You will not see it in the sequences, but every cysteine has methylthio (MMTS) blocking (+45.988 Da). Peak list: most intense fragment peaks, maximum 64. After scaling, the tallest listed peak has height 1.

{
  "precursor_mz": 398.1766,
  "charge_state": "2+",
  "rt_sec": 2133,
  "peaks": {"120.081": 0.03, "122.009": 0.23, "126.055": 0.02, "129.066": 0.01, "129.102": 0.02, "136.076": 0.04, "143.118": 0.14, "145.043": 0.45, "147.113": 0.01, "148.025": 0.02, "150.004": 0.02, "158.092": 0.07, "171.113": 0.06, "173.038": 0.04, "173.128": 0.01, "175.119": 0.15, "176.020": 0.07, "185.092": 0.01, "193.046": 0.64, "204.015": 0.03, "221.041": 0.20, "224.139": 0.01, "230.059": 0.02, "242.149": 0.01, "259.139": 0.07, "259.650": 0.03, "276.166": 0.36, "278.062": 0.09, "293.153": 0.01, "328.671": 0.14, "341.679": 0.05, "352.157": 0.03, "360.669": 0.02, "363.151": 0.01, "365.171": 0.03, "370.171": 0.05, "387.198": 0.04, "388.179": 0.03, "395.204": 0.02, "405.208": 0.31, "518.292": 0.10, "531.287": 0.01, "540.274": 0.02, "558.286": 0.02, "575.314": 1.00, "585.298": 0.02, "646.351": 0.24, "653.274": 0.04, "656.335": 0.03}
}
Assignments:
575.314 → y5
193.046 → a2
276.166 → y2
405.208 → y3
646.351 → y6
122.009 → a1
221.041 → b2
175.119 → y1
143.118 → internal GI-28
518.292 → y4
278.062 → b3
259.139 → y2-17
158.092 → y1-17
171.113 → internal GI
387.198 → y3-18
388.179 → y3-17
259.650 → y4^2
558.286 → y5-17
242.149 → internal AGI
129.066 → internal AG
Proposed peptide: CAGIETR (99%)
Modifications: only the fixed ones
Formula: C30H54N10O11S2
Intensity explained: 75%
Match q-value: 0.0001
Order taken from the database: none

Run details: Derived from Marchantia polymorpha. Proteolytic enzyme: trypsin. Fragmentation was carried out by HCD, with Orbitrap Exploris 480 as the instrument.